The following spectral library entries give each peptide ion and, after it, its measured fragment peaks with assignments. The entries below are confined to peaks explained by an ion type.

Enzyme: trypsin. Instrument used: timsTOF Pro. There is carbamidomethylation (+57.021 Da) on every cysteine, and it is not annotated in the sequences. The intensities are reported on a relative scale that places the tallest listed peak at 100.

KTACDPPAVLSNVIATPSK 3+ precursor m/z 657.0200
[313.181, 12.9] <y3-H2O>
[331.194, 19.3] <y3>
[337.147, 13.8] <b6^2+>
[414.237, 11.5] <y4-H2O>
[432.245, 31.4] <y4>
[470.734, 13.5] <b9^2+>
[485.273, 19.6] <y5-H2O>
[503.281, 32.3] <y5>
[558.227, 17.3] <b5-H2O>
[570.784, 14.6] <b11^2+>
[576.244, 67.7] <b5>
[598.351, 5.7] <y6-H2O>
[616.366, 100.0] <y6>
[668.834, 7.0] <b13-NH3^2+>
[673.294, 41.1] <b6>
[715.425, 24.1] <y7>
[829.474, 7.0] <y8>
[841.388, 97.8] <b8>
[898.488, 10.3] <y9-H2O>
[916.510, 61.6] <y9>
[922.456, 7.0] <b9-H2O>
[940.452, 97.2] <b9>
[1029.603, 16.0] <y10>
[1122.565, 6.1] <b11-H2O>
[1140.576, 14.0] <b11>
Confidence in the match: almost certain

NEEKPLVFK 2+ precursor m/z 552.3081
[294.183, 76.3] <y2>
[355.126, 11.7] <b3-H2O>
[373.131, 25.2] <b3>
[393.243, 14.4] <y3>
[421.754, 14.1] <y7-H2O^2+>
[457.277, 16.4] <internal-PLVF>
[473.230, 17.6] <a4>
[501.222, 11.7] <b4>
[506.336, 19.1] <y4>
[580.270, 19.1] <b5-H2O>
[603.387, 100.0] <y5>
[683.373, 36.1] <a6>
[711.362, 51.3] <b6>
[714.469, 15.2] <y6-NH3>
[731.481, 12.9] <y6>
[782.437, 19.4] <a7>
[810.430, 15.8] <b7>
[842.505, 17.6] <y7-H2O>
[860.525, 16.1] <y7>
Confidence in the match: almost certain

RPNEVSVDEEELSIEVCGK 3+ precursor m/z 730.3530
[243.131, 5.5] <internal-EL>
[364.167, 8.3] <y3>
[453.239, 6.4] <y8^2+>
[463.230, 11.9] <y4>
[513.746, 10.6] <b9^2+>
[568.318, 5.0] <a5>
[578.312, 6.8] <b5-H2O>
[592.276, 38.5] <y5>
[596.313, 30.0] <b5>
[642.784, 5.7] <b11^2+>
[683.343, 12.5] <b6>
[705.357, 24.4] <y6>
[742.849, 8.8] <b13^2+>
[754.421, 9.6] <a7>
[774.373, 10.2] <y7-H2O>
[782.411, 24.8] <b7>
[792.392, 100.0] <y7>
[897.444, 22.1] <b8>
[905.468, 27.2] <y8>
[1026.484, 8.2] <b9>
[1034.512, 18.9] <y9>
[1163.552, 9.9] <y10>
[1284.559, 6.3] <b11>
Confidence in the match: almost certain

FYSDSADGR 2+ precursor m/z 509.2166
[232.142, 5.1] <y2>
[283.142, 11.4] <a2>
[330.144, 4.1] <y3-NH3>
[418.198, 1.1] <y4>
[488.200, 2.7] <y5-NH3>
[505.238, 26.8] <y5>
[620.261, 22.9] <y6>
[689.285, 6.7] <y7-H2O>
[690.273, 5.2] <y7-NH3>
[707.292, 100.0] <y7>
[852.344, 3.9] <y8-H2O>
[853.324, 2.0] <y8-NH3>
[870.356, 27.4] <y8>
Confidence in the match: almost certain

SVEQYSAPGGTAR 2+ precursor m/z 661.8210
[316.145, 3.3] <b3>
[421.169, 3.7] <internal-EQY>
[427.180, 2.4] <b4-NH3>
[431.207, 2.3] <y9-H2O^2+>
[444.207, 7.3] <b4>
[541.271, 2.6] <y6-NH3>
[558.299, 90.6] <y6>
[568.764, 4.6] <y11^2+>
[607.269, 3.6] <b5>
[612.316, 3.8] <y7-NH3>
[629.331, 37.3] <y7>
[676.291, 2.0] <b6-H2O>
[716.365, 100.0] <y8>
[747.324, 3.4] <b7-H2O>
[879.430, 58.3] <y9>
[990.465, 4.8] <y10-NH3>
[1007.488, 19.0] <y10>
[1118.521, 2.4] <y11-H2O>
[1136.539, 20.5] <y11>
Confidence in the match: almost certain